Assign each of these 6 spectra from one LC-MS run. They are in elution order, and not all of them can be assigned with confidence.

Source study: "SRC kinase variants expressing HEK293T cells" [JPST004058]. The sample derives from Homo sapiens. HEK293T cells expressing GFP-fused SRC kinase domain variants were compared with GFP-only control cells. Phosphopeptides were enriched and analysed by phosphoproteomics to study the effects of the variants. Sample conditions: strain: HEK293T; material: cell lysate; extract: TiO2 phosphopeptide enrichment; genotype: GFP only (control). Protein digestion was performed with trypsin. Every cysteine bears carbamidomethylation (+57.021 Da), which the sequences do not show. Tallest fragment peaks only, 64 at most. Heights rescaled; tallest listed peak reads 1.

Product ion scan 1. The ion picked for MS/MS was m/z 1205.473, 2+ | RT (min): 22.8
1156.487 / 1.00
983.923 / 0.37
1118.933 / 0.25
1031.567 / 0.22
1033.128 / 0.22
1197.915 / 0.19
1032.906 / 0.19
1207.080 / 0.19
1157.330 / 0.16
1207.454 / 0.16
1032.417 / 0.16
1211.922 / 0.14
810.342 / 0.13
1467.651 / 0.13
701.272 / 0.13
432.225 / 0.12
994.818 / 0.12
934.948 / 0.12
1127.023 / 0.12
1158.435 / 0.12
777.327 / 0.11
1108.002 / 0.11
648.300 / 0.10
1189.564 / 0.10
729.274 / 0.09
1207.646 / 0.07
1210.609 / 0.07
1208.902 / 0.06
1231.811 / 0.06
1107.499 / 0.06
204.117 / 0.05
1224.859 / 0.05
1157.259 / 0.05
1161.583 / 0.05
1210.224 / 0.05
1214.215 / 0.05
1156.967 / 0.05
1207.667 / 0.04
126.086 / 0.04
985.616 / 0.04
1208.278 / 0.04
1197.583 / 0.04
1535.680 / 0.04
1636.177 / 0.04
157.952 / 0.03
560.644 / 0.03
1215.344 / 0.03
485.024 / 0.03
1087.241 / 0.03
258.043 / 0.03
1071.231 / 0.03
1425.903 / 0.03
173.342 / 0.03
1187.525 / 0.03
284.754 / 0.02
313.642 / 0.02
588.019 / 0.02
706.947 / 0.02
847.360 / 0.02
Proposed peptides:
1) SSGDPEQIKEDS(ph)LS(ph)EESADAR	leaning
Peaks accounted for:
- 432.225: y4
- 648.300: y6
- 701.272: b7
- 777.327: y7
- 1032.417: y17^2
- 1156.487: p-98^2

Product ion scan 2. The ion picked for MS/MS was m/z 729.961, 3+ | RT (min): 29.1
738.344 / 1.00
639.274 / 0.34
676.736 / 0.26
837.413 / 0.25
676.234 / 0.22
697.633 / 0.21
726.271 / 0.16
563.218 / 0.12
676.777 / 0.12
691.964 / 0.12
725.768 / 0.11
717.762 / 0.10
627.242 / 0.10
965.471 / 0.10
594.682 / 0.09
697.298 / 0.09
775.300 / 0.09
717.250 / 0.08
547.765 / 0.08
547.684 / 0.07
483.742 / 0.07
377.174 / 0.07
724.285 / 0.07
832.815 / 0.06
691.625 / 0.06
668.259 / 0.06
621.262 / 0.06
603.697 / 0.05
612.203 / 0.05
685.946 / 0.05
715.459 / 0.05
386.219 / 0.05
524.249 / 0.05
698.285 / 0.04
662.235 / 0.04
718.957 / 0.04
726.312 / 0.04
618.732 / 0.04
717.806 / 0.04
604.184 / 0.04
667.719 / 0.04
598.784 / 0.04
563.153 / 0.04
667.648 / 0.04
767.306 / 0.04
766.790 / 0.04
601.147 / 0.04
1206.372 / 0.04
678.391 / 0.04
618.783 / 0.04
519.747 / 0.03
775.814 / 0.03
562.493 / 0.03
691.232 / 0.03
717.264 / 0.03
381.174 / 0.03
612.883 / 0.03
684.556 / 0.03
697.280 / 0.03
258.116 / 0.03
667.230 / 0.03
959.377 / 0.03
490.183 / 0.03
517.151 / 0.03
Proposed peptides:
1) QTRS(ph)SGS(ph)ETEQVVDFSDR	doubtful
2) QTRSS(ph)GS(ph)ETEQVVDFSDR	doubtful
3) QTRS(ph)S(ph)GSETEQVVDFSDR	doubtful
4) QTRS(ph)SGSET(ph)EQVVDFSDR	doubtful
Localization is not certain.
Peaks accounted for (first sequence):
- 377.174: y3
- 386.219: b3
- 524.249: y4
- 547.684: b9^2
- 547.765: y9^2
- 563.218: b10-98^2
- 603.697: b10-17^2
- 612.203: b10^2
- 621.262: y5-18
- 627.242: b11-98^2
- 639.274: y5
- 667.230: b11-18^2
- 667.719: b11-17^2
- 676.234: b11^2
- 676.736: b11^2 13C
- 676.777: b12-98^2
- 697.298: p-98^3
- 697.633: p-98^3 13C
- 717.250: b12-17^2
- 724.285: p-17^3
- 725.768: b12^2
- 726.271: b12^2 13C
- 726.312: b13-98^2
- 738.344: y6
- 766.790: b13-17^2
- 775.300: b13^2
- 832.815: b14^2
- 837.413: y7
- 965.471: y8
- 1206.372: b10-17

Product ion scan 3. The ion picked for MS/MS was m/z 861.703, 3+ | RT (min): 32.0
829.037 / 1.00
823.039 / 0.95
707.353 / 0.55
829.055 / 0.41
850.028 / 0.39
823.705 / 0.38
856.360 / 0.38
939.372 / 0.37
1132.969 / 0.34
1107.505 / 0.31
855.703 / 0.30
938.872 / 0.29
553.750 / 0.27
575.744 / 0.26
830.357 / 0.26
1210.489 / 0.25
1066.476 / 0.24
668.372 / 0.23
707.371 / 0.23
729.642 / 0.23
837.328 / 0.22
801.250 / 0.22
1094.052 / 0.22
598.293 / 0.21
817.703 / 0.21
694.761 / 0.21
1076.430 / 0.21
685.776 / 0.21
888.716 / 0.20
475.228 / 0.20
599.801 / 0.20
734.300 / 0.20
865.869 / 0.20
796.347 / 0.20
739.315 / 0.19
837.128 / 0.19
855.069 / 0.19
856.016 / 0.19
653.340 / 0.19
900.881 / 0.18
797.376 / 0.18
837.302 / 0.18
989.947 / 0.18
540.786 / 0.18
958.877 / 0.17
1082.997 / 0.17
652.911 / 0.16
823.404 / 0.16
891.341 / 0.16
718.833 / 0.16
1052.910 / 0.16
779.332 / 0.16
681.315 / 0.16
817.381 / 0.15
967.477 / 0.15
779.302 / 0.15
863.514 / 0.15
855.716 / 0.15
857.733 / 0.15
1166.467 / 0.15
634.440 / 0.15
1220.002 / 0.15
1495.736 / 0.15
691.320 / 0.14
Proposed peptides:
1) RHQDGLPYIDDS(ph)PSSS(ph)PHLSSK	tentative
2) RHQDGLPYIDDS(ph)PSS(ph)SPHLSSK	doubtful
3) RHQDGLPYIDDS(ph)PS(ph)SSPHLSSK	doubtful
Localization is not certain.
Protein match: Breakpoint cluster region protein (BCR, P11274)
Peaks accounted for (first sequence):
- 475.228: b8-18^2
- 540.786: b9^2
- 553.750: y10^2
- 598.293: b10^2
- 668.372: y6
- 694.761: y12^2
- 707.353: b6
- 739.315: b12^2
- 779.332: b13-17^2
- 829.037: p-98^3
- 855.703: p-18^3
- 856.016: p-17^3
- 865.869: b15-18^2
- 938.872: y16^2
- 939.372: y16^2 13C
- 967.477: b8
- 1082.997: b19-98^2
- 1166.467: b20-18^2
- 1210.489: b21-17^2

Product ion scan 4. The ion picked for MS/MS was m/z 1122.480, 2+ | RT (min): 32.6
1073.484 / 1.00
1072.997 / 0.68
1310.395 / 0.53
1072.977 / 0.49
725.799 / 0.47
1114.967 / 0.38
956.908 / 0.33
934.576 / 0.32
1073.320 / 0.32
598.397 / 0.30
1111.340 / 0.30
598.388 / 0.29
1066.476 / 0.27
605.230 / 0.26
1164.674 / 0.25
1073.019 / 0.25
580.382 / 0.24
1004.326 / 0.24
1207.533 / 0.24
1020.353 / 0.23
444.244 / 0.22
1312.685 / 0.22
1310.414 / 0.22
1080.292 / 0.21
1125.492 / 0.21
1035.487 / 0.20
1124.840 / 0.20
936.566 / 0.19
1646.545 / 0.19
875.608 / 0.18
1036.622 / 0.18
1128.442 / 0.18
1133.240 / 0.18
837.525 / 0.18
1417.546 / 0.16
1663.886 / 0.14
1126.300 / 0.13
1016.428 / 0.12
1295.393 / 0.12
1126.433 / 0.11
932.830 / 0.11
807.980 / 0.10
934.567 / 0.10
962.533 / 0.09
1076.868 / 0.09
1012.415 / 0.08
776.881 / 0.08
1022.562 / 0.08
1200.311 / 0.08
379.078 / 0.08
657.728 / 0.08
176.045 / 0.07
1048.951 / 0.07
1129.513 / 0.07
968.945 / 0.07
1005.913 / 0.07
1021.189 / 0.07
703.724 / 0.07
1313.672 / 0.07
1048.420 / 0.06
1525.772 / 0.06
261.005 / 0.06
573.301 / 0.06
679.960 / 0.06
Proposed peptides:
1) RES(ph)ES(ph)ESDETPPAAPQLIK	doubtful
2) RESES(ph)ES(ph)DETPPAAPQLIK	doubtful
3) RES(ph)ESES(ph)DETPPAAPQLIK	doubtful
Localization is not certain.
Protein match: H/ACA ribonucleoprotein complex subunit DKC1 (DKC1, O60832)
Peaks accounted for (first sequence):
- 598.388: y5
- 837.525: y8
- 934.576: y9
- 1073.484: p-98^2
- 1080.292: b8
- 1111.340: b9-98
- 1164.674: y11
- 1310.395: b10
- 1646.545: b14

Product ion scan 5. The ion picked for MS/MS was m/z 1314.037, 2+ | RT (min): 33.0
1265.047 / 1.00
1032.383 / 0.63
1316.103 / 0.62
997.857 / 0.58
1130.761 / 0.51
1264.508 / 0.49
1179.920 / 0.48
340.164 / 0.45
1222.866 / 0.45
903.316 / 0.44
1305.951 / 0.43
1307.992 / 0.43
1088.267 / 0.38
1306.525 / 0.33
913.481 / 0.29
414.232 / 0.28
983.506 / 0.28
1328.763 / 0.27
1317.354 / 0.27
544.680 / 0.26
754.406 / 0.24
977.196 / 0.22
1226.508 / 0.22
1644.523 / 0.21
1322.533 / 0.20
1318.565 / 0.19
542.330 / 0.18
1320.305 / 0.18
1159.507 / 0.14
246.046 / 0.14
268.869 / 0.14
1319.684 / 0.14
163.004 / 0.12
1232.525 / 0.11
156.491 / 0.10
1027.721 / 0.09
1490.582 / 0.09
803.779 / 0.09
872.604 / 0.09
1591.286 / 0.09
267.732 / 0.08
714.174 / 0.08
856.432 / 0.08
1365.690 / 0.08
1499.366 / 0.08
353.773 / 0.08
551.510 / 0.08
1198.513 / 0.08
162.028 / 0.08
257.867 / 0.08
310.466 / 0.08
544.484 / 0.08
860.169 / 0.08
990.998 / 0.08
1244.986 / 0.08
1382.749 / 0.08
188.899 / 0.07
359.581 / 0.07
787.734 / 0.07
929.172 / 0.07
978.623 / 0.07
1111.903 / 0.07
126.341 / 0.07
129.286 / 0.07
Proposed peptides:
1) WATDQEDCSDQDLAGT(ph)PDLGPQK	doubtful
2) WATDQEDCS(ph)DQDLAGTPDLGPQK	doubtful
Localization is not certain.
Peaks accounted for (first sequence):
- 542.330: y5
- 754.406: y7
- 1265.047: p-98^2

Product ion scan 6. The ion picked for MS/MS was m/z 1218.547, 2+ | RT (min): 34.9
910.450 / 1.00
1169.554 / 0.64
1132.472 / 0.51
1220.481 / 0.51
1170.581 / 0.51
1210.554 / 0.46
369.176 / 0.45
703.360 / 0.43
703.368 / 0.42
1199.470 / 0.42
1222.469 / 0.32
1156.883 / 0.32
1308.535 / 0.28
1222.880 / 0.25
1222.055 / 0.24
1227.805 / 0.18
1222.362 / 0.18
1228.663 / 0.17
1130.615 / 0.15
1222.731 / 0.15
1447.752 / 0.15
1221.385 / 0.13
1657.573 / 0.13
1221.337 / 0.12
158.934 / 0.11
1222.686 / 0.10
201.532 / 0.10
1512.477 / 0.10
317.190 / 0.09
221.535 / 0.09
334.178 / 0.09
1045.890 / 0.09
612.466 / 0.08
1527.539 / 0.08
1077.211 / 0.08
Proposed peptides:
1) (pyro)-QKEDVEVVGGS(ph)DGEGAIGLSSDPK	tentative
2) (pyro)-QKEDVEVVGGSDGEGAIGLS(ph)SDPK	doubtful
Localization is not certain.
Peaks accounted for (first sequence):
- 369.176: b3
- 703.360: y7
- 910.450: b8
- 1169.554: p-98^2